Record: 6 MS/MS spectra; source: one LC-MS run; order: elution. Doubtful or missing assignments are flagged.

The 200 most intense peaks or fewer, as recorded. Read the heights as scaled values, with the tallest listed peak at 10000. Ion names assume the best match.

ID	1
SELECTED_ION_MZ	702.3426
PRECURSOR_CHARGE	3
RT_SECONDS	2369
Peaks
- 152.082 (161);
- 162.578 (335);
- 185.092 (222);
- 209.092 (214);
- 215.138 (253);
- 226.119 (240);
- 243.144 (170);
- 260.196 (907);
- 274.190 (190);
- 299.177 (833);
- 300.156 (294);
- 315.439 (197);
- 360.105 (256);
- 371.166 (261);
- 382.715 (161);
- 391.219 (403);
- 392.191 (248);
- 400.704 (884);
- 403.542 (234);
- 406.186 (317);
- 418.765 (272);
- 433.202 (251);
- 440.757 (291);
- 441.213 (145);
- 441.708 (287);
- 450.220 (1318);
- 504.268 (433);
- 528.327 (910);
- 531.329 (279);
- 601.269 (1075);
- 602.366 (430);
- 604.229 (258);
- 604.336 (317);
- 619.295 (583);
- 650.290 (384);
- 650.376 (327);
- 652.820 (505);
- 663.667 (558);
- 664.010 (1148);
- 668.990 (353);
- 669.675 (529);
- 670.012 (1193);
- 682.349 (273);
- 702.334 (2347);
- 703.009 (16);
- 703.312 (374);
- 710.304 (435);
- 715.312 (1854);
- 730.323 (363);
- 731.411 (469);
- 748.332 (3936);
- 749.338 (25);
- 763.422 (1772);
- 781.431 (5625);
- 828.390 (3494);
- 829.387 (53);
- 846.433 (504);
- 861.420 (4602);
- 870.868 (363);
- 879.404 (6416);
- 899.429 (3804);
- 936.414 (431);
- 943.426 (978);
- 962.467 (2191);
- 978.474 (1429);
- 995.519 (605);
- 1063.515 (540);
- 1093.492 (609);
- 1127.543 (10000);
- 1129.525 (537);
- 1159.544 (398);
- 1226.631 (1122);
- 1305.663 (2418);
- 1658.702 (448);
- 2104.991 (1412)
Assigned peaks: 185.092: int(PS); 226.119: int(PQ); 299.177: y5-H3PO4^2; 300.156: int(ALD); 391.219: y7-H3PO4^2; 406.186: b8-NH3^2; 440.757: y8-H3PO4^2; 441.213: b9-H2O^2; 441.708: b9-NH3^2; 450.220: b9^2; 528.327: y4; 601.269: b6; 669.675: prec-H3PO4^3; 670.012: prec-H3PO4^3 isotope; 715.312: b7; 781.431: y7-H3PO4; 828.390: b8; 829.387: b8 isotope; 879.404: y7; 899.429: b9; 978.474: y8; 995.519: y9-H3PO4; 1093.492: y9; 1127.543: b11; 1226.631: b12; 1305.663: b13-H2O
Candidate sequences:
* SRGQGDNLALDVPSS(ph)PQRK (95%)
Formula: C83H142N29O33P
Cleavages seen: 8 of 18
Neutral mass: 2104.006 Da
Order not shown by the fragments: S1-D6, P13-S15, P16-K19

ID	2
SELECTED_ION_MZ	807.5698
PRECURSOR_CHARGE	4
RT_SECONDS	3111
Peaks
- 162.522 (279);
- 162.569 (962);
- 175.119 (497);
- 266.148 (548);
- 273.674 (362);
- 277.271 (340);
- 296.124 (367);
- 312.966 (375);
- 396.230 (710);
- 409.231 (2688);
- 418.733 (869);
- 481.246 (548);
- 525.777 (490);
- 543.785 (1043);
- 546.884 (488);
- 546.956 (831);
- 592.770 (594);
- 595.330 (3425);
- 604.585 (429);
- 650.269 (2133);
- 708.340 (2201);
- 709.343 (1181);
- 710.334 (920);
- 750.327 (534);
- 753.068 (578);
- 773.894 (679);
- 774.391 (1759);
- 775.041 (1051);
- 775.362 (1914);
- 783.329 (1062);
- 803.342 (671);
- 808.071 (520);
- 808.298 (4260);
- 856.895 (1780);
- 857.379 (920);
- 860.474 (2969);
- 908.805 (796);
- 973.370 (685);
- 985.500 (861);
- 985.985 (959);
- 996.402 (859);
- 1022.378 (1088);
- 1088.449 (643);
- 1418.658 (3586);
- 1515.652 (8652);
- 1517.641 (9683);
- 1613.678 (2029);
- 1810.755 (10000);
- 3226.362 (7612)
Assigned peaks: 175.119: y1; 396.230: y7^2; 409.231: y3; 543.785: y10-H3PO4^2; 592.770: y10^2; 595.330: y5; 860.474: y8-H3PO4; 973.370: b18-H3PO4^2
Candidate sequences:
* ANNPDHS(ph)THSDAEEDDIDPES(ph)PVSVPHR (25%)
* ANNPDHSTHS(ph)DAEEDDIDPES(ph)PVSVPHR (25%)
* ANNPDHST(ph)HSDAEEDDIDPES(ph)PVSVPHR (15%)
Neutral mass: 3226.250 Da

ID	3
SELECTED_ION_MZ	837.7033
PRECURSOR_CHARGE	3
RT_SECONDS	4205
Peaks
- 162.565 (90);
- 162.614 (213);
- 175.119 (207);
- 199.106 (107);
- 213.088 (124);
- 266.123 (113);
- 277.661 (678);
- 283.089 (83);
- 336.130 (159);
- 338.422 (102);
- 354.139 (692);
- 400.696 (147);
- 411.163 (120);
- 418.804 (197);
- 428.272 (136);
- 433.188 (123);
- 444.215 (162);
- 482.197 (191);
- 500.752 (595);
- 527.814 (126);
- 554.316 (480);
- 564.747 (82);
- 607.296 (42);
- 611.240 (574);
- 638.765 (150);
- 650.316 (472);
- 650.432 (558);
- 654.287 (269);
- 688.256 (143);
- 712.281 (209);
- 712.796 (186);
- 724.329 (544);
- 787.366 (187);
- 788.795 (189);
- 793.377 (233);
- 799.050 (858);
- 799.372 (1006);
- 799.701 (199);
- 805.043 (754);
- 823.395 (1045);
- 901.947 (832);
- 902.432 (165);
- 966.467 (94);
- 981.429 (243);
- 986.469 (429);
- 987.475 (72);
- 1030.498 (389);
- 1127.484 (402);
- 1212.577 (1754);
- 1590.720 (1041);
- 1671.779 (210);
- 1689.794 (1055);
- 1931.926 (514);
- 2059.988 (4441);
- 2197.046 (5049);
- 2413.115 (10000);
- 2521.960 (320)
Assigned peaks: 175.119: y1; 213.088: int(PD); 266.123: int(HGA); 277.661: y5-H3PO4^2; 336.130: b3-H2O; 354.139: b3; 400.696: y7-H3PO4^2; 411.163: b4; 428.272: y3; 444.215: y8-H3PO4^2; 482.197: b5; 500.752: y9-H3PO4^2; 554.316: y5-H3PO4; 611.240: b6; 650.316: y12-H3PO4^2; 724.329: b7; 805.043: prec-H3PO4^3; 823.395: b8; 901.947: y16-H3PO4^2; 966.467: y17-H3PO4^2; 986.469: b9; 987.475: b9 isotope; 1030.498: y19-H3PO4^2; 1212.577: y11-H3PO4; 1590.720: y14-H3PO4; 1689.794: y15-H3PO4; 1931.926: y17-H3PO4; 2059.988: y19-H3PO4; 2197.046: y20-H3PO4
Candidate sequences:
* TDHGAEIVYQSPDISMDGS(ph)PRR (99%)
Formula: C101H160N31O40PS
Cleavages seen: 9 of 21
Neutral mass: 2510.088 Da
Order not shown by the fragments: T1-H3, Q10-S19, P20-R21

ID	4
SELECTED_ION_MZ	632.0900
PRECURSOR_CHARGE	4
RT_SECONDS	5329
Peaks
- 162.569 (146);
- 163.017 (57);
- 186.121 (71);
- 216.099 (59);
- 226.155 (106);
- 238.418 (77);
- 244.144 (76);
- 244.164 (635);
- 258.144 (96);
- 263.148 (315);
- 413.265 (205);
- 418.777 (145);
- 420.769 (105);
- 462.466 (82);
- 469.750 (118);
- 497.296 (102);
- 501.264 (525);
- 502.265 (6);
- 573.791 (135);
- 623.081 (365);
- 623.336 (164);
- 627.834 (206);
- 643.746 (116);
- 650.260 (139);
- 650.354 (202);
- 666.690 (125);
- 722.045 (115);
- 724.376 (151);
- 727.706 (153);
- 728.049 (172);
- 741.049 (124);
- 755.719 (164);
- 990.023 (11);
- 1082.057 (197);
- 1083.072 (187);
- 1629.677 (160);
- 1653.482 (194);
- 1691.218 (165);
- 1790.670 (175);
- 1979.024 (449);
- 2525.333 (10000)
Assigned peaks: 226.155: y2-H2O; 244.164: y2; 263.148: b4^2; 469.750: b8^2; 573.791: b10^2; 627.834: prec-NH3^4; 727.706: b19^3; 990.023: b17-H2O^2; 1082.057: b19-H2O^2; 1979.024: b17-H2O; 2525.333: prec
Candidate sequences:
* RRPDENAVAHFFRTIVSPSTPK (60%)
Neutral mass: 2524.331 Da

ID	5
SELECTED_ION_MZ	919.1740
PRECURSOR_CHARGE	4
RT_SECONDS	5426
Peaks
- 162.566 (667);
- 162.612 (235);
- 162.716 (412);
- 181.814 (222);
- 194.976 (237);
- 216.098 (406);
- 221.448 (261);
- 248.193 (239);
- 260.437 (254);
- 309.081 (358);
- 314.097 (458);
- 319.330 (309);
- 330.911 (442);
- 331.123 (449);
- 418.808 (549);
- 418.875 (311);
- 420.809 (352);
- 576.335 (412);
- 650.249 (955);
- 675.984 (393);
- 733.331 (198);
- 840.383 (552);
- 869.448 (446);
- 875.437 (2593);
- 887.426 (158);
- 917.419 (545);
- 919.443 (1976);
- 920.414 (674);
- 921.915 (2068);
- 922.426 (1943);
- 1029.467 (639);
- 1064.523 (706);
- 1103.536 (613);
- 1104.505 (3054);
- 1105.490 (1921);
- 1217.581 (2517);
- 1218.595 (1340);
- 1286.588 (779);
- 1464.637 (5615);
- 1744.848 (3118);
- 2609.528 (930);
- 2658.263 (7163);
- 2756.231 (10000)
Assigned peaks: 216.098: int(SQ); 331.123: int(SQD); 576.335: y5; 840.383: y15^2; 875.437: y8; 921.915: y16^2; 1103.536: y10; 1104.505: b11; 1217.581: b12; 1286.588: b13-H2O; 1464.637: y13; 1744.848: y16-H3PO4; 2756.231: y25-H2O
Candidate sequences:
* LSSVSSHDSGFISQDANVYSKPPS(ph)PMPSDITSQK (60%)
Neutral mass: 3672.667 Da

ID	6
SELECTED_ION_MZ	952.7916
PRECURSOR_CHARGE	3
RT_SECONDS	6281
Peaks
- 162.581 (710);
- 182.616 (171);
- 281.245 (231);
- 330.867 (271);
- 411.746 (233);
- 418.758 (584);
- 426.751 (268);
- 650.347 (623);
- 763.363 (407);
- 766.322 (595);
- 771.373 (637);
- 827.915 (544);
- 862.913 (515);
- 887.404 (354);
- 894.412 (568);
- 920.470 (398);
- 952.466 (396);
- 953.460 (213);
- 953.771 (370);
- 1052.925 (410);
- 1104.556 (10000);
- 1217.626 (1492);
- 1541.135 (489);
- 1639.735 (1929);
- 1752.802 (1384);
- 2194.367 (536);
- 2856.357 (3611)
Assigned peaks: 763.363: y6; 766.322: b6; 771.373: b13-H3PO4^2; 827.915: b14-H3PO4^2; 894.412: b7; 1104.556: y9; 1217.626: y10; 1639.735: b13; 1752.802: b14; 2856.357: prec
Candidate sequences:
* RNS(ph)TVQKQESC(cam)QIIPLMVESC(cam)IR (35%)
* RNST(ph)VQKQESC(cam)QIIPLMVESC(cam)IR (20%)
Neutral mass: 2855.353 Da

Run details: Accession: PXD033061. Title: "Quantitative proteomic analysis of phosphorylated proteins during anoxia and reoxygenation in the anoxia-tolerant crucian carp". Sample species: Carassius carassius. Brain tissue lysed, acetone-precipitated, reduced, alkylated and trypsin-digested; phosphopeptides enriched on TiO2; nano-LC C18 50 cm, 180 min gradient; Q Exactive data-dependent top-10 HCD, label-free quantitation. The sample: material: brain; extract: phosphopeptides (TiO2 enrichment). Protein cleavage by trypsin. Instrument = Q Exactive.